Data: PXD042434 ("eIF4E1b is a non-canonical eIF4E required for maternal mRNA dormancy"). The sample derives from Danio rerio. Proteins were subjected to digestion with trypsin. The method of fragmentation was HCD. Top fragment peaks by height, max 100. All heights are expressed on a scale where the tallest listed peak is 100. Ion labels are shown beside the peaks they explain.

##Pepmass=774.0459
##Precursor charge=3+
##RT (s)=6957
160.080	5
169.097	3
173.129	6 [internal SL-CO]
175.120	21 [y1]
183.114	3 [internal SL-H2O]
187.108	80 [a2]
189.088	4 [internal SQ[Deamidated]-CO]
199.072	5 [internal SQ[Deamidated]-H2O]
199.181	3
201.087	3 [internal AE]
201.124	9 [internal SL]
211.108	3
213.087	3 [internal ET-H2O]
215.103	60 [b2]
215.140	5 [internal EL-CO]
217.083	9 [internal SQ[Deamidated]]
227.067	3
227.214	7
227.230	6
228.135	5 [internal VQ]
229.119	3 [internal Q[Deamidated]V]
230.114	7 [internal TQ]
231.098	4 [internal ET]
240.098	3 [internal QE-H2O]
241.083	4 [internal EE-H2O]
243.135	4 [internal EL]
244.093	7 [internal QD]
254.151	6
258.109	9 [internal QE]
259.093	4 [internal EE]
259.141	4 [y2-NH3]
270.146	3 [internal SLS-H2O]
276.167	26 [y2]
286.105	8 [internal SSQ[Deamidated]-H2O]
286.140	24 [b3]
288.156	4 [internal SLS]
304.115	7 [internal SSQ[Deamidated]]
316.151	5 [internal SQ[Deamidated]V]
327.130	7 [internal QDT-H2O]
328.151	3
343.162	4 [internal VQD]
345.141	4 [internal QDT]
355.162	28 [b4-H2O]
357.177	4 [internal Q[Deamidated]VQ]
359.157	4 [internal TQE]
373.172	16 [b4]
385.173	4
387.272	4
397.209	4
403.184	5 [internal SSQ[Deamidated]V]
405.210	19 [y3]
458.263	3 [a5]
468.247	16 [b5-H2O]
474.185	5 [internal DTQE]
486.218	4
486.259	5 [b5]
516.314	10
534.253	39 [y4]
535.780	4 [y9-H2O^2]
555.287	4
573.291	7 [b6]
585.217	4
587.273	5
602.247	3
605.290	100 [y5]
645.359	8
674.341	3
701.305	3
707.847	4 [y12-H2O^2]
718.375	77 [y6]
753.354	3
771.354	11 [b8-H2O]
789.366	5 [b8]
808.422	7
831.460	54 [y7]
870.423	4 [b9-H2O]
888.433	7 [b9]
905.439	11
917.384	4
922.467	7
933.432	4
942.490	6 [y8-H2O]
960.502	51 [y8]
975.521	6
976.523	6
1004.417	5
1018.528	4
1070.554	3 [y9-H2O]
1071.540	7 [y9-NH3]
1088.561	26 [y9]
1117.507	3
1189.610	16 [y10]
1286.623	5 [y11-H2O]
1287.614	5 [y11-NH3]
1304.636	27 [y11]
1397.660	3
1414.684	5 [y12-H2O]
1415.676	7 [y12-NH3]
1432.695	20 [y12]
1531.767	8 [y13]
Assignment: DVASLSSQ[Deamidated]VQDTQELLAEETR (prob. 0.95)
PTMs: deamidation on Q8; Formula: C95H158N26O41; Precursor mass error: +3.5 ppm; Explained intensity: 86%; Backbone bonds with an ion: 18 of 20; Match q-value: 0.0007; Residues whose order the peaks leave open: D1-V2, S7-Q8